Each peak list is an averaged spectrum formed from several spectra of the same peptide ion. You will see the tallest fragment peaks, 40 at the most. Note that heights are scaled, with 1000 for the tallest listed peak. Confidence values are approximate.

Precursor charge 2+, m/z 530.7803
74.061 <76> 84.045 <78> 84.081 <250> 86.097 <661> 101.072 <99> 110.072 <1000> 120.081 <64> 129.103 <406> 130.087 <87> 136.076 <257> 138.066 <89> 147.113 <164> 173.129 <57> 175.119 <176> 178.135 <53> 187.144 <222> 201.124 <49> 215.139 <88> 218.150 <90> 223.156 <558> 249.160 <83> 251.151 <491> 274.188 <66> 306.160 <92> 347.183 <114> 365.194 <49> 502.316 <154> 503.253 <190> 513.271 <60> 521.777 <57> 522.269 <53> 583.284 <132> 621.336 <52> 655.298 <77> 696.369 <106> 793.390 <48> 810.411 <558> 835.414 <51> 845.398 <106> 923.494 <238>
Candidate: HLNITYSGR (firm, 99%)
Chemical formula: C46H73N15O14 | Theoretical neutral mass: 1059.5461 Da | Bonds covered: 5 of 8 | Order taken from the database: T5-G8
Fragment annotation:
- y1, 175.119
- y5, 583.284
- y6, 696.369
- y7, 810.411
- y8, 923.494
- b2, 251.151
- b3, 365.194
- y7-NH3, 793.390
- b3-H2O, 347.183
- a2, 223.156
- precursor-H2O^2+, 521.777
- precursor-NH3^2+, 522.269
- internal IT-CO, 187.144
- internal IT, 215.139
- T immonium, 74.061
- L/I immonium, 86.097
- H immonium, 110.072
- Y immonium, 136.076

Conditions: Sampled organism(s): Escherichia coli. Note that fragmentation was by HCD.